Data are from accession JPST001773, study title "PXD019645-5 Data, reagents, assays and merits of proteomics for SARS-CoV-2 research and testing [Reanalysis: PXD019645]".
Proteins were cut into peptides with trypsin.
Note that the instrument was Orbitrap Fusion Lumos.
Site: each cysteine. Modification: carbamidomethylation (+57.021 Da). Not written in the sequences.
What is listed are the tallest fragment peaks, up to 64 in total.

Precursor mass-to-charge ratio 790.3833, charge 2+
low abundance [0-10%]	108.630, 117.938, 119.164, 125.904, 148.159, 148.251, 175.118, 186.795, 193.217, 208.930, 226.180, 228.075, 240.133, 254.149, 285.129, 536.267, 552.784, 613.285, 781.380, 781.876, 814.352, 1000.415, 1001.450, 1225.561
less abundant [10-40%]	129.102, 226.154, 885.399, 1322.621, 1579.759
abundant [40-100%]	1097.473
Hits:
1. EKPKPDAYDMMVR	99%
Mods: none
Calculated monoisotopic mass: 1578.7534 Da
Precursor error: -0.9 ppm
Explained intensity: 78%
Bonds covered: 8 of 12
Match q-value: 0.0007
Precursor neutral mass: 1578.752 Da
Order not shown by the fragments: E1-K2, Y8-D9, M10-V12
Ions assigned: [(175.12, "y1"), (226.15, "KP internal"), (240.13, "b2-H2O"), (536.27, "y4"), (613.29, "y10++"), (781.38, "prec-H2O++"), (781.88, "prec-NH3++"), (814.35, "y6"), (885.40, "y7"), (1000.42, "y8"), (1097.47, "y9"), (1225.56, "y10"), (1322.62, "y11"), (1579.76, "prec")]